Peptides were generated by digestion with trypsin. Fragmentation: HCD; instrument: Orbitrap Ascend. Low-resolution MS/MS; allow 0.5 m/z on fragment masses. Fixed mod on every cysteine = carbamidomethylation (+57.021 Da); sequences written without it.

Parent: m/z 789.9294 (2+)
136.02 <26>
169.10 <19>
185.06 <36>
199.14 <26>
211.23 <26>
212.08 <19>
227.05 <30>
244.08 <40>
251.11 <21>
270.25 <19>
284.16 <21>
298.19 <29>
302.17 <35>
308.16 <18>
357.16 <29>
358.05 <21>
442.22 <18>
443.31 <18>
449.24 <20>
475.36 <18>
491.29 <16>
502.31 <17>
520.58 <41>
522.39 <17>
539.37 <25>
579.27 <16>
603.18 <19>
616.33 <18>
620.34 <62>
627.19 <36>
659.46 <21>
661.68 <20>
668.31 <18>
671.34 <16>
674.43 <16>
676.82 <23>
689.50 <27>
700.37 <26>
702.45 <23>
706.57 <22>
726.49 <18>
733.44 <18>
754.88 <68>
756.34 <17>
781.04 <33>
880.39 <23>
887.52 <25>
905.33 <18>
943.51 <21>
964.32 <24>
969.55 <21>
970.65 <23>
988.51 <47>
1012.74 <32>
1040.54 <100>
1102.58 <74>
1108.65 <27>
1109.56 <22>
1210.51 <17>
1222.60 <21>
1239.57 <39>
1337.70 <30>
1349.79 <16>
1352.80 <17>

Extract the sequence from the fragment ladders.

The precursor m/z of 789.9294 at charge 2+ translates to a neutral mass of 1577.844 Da.

The y ions, taken from the C-terminus, build up from water plus a proton (19.018):
y 185.06: +166.04 = a gap that this step does not resolve
y 627.19: +442.13 = a gap that this step does not resolve
y 756.34: +129.15 = E
y 887.52: +131.18 = M
y 988.51: +100.99 = T
y 1102.58: +114.07 = N
y 1239.57: +136.99 = H
y 1352.80: +113.23 = L/I
From the end of the y ladder to the whole peptide (MH+): 226.05 = a gap that could be E + P, or L/I + L/I

What the steps support is [gap 226.05]LHNTME[gap 442.13][gap 166.04]; they leave the rest open. Read L as L or I.

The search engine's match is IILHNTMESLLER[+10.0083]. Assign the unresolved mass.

- II: calculated 226.168, observed 226.05
- SLLE: calculated 442.243, observed 442.13
- R[+10.0083]: calculated 166.109, observed 166.04
Calculated mass 1577.847 Da; observed 1577.844 Da.

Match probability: 0.99
What each peak is: 185.06 -> y1 | 199.14 -> a2 | 227.05 -> b2 | 449.24 -> a4 | 520.58 -> b9 2+ | 522.39 -> y4-H2O | 620.34 -> y10 2+ | 627.19 -> y5 | 674.43 -> b6-H2O | 676.82 -> y11 2+ | 733.44 -> y12 2+ | 756.34 -> y6 | 781.04 -> precursor-H2O 2+ | 887.52 -> y7 | 988.51 -> y8 | 1102.58 -> y9 | 1222.60 -> y10-NH3 | 1239.57 -> y10 | 1352.80 -> y11